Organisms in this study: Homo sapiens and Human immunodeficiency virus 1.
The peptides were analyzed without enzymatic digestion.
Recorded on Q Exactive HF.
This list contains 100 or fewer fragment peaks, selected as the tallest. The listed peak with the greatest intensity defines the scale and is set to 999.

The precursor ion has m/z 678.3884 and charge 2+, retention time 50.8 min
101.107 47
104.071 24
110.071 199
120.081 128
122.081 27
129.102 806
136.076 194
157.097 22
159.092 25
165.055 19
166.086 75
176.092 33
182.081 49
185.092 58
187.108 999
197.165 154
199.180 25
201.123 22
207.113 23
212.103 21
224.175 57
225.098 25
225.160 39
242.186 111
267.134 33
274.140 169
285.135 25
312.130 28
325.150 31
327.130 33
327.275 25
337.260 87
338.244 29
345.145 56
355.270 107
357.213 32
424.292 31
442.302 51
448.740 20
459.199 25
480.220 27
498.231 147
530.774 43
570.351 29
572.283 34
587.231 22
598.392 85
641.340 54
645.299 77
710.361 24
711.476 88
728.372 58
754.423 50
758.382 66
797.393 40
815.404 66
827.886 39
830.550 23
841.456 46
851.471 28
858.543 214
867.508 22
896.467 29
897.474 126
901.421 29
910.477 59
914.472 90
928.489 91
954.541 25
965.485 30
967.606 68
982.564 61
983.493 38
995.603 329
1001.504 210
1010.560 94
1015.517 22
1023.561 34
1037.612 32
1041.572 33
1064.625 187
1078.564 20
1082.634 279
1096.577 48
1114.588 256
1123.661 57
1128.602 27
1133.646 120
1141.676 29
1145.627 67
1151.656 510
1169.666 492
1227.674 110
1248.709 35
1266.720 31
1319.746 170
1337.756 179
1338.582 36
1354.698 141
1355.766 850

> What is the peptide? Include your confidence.
KLLSGVLFHSSPA (99%)

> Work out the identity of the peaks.
- 187.11: y2
- 274.14: y3
- 498.23: y5
- 645.30: y6
- 758.38: y7
- 914.47: y9
- 1001.50: y10
- 1114.59: y11
- 1227.67: y12
- 242.19: b2
- 355.27: b3
- 442.30: b4
- 598.39: b6
- 711.48: b7
- 858.54: b8
- 995.60: b9
- 1082.63: b10
- 1169.67: b11
- 1266.72: b12
- 480.22: y5-H2O
- 896.47: y9-H2O
- 983.49: y10-H2O
- 1096.58: y11-H2O
- 224.18: b2-H2O
- 225.16: b2-NH3
- 337.26: b3-H2O
- 338.24: b3-NH3
- 424.29: b4-H2O
- 1064.63: b10-H2O
- 1151.66: b11-H2O
- 1248.71: b12-H2O
- 101.11: a1
- 327.28: a3
- 830.55: a8
- 967.61: a9
- 1141.68: a11
- 1355.77: prec
- 129.10: int. GV-CO
- 157.10: int. GV
- 185.09: int. SP
- 201.12: int. LS
- 225.10: int. HS
- 285.14: int. FH
- 312.13: int. HSS
- 357.21: int. LSGV
- 459.20: int. FHSS
- 110.07: imm. H
- 120.08: imm. F